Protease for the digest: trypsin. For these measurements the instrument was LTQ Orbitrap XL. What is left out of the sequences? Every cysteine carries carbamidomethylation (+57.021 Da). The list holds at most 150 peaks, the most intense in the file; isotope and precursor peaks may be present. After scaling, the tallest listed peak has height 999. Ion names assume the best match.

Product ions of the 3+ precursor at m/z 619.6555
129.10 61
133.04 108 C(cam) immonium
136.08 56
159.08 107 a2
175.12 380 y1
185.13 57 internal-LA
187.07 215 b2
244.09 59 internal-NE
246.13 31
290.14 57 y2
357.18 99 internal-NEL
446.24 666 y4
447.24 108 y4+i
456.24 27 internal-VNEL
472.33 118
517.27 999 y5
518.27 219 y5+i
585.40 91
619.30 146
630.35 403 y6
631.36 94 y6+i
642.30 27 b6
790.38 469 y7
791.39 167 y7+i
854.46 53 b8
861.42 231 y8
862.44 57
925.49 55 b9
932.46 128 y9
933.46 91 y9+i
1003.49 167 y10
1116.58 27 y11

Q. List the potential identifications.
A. {"GEVNELVLAAACIAGVDR": "firm"}